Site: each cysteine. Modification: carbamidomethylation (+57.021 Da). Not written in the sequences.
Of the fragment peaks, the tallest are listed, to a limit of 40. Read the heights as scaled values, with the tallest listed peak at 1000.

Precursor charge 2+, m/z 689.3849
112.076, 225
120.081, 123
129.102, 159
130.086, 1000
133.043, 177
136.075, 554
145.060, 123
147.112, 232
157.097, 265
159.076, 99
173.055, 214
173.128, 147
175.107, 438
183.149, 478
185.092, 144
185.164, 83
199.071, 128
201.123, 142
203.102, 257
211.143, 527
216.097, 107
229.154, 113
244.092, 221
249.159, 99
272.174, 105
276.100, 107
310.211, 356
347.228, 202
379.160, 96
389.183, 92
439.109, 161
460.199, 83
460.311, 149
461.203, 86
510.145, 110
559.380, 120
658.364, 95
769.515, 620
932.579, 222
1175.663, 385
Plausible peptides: {"TTN[Deamidated]GAYPIVISLK": "98%"}
Theoretical neutral mass: 1376.7551 Da | Precursor mass error: +0.1 ppm | Intensity explained: 75% | From protein: GCC2 and GCC3 family protein (Bma-clec-78, A0A4E9EU22) | Taxon: Brugia malayi | Observed mass: 1376.755 Da | Residues the ladder does not order: N3-A5, P7-I8, S11-L12
Fragment ions:
mz,ion
129.102,y1-H2O
130.086,y1-NH3
136.075,imm(Y)
145.060,int(N[Deamidated]G-CO)
147.112,y1
173.055,int(N[Deamidated]G)
173.128,int(IS-CO)
175.107,a2
183.149,int(PI-CO)
185.092,b2-H2O
201.123,int(IS)
203.102,b2
211.143,int(PI)
244.092,int(N[Deamidated]GA)
310.211,int(PIV)
347.228,y3
389.183,int(GAYP)
460.311,y4
559.380,y5
769.515,y7
932.579,y8
1175.663,y11

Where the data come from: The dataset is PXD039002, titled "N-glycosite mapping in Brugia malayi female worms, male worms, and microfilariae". Sample organism: Brugia malayi. Sample details: material: microfilariae; time: microfilariae; treatment: PNGase F deglycosylation in 18O water; extract: total tryptic peptides (no enrichment). Digestion was done with trypsin. Acquired on Q Exactive with HCD.